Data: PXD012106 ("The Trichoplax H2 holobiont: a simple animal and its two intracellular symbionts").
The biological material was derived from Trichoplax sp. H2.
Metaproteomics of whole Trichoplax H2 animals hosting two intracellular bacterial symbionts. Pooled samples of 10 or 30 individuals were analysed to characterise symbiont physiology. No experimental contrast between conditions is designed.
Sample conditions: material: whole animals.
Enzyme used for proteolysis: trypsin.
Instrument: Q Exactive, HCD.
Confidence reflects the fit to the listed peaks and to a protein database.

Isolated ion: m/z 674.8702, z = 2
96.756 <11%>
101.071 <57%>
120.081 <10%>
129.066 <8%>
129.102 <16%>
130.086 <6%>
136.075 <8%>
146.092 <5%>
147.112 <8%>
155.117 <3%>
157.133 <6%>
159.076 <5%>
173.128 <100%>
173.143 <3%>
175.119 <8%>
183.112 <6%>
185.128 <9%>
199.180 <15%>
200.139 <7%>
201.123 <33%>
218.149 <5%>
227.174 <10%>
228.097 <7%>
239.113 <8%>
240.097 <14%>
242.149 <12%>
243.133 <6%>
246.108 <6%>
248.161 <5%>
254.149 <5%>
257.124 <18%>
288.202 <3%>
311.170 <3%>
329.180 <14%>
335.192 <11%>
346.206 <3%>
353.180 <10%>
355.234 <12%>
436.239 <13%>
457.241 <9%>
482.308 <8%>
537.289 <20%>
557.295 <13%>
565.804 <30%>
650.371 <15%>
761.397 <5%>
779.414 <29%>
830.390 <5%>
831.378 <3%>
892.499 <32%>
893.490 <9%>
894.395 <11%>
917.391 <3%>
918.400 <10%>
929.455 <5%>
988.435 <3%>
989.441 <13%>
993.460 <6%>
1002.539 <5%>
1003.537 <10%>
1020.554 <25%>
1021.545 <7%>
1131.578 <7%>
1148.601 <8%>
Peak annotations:
101.07,Q immonium
129.10,y1-H2O
130.09,y1-NH3
147.11,y1
173.13,a2
183.11,b2-H2O
201.12,b2
242.15,internal LQ
243.13,internal LE
248.16,y2
257.12,internal QQ
311.17,b3-H2O
329.18,b3
335.19,y3
436.24,y4
457.24,b4
537.29,y5
565.80,y10-H2O²⁺
650.37,y6
761.40,y7-H2O
779.41,y7
892.50,y8
1002.54,y9-H2O
1003.54,y9-NH3
1020.55,y9
1131.58,y10-NH3
Interpretation: SLQQLELTTSTK, probability 0.99
Formula: C57H101N15O22 | Precursor mass error: +1.0 ppm | Cleavages seen: 10 of 11 | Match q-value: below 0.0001 | From protein: K Homology domain-containing protein (TRIADDRAFT_26766, B3S083) | Stretches of unproven order: S1-L2